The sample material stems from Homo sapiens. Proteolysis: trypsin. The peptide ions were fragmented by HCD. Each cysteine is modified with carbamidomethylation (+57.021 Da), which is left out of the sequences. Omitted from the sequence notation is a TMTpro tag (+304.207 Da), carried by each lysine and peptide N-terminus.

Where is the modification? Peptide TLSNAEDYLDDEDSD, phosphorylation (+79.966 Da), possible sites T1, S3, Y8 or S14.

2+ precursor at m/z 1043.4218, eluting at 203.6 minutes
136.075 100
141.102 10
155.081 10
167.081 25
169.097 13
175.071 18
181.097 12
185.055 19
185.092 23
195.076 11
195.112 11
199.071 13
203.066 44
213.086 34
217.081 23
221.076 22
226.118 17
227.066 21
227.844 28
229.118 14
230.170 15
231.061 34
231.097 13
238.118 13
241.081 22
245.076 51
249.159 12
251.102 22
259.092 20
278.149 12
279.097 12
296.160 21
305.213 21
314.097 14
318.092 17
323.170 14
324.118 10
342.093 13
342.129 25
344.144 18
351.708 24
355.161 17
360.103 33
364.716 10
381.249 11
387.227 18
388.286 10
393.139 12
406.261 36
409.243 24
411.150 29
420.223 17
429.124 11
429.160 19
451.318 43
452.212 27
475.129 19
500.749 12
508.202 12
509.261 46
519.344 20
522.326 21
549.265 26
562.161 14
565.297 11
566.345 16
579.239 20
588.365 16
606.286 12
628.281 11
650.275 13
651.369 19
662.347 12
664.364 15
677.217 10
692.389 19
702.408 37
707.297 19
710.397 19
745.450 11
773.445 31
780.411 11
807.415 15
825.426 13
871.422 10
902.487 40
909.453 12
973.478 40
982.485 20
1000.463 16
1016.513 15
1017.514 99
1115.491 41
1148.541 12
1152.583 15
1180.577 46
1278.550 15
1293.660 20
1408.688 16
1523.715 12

Supporting ion data: b_1 at 406.261 and b_2 at 519.344. Fit: S3, not T1. Compatible with b_5 at 871.422, b_6 at 1000.463 and b_7 at 1115.491: S3. Not compatible: Y8. The modification must be on S3, not on S14, to fit y_2 at 221.076, b_6 at 1000.463 and b_7 at 1115.491. The modification sits at S3, so the peptide is TLS(ph)NAEDYLDDEDSD.

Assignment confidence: 0.99
Peak labels:
ion	m/z
imm. Y	136.08
y_2-H2O	203.07
y_2	221.08
whole tag	305.21
y_3-H2O	318.09
DDE-H2O internal	342.09
LDD internal	344.14
DDE internal	360.10
b_1	406.26
DDED internal	475.13
b_2	519.34
y_5-H2O	562.16
b_3-H3PO4	588.37
b_4-H3PO4	702.41
b_5-H3PO4	773.45
b_5	871.42
b_6-H3PO4	902.49
b_6	1000.46
b_7-H3PO4	1017.51
b_7	1115.49
b_8-H3PO4	1180.58
b_8	1278.55
b_9-H3PO4	1293.66
b_10-H3PO4	1408.69
b_11-H3PO4	1523.72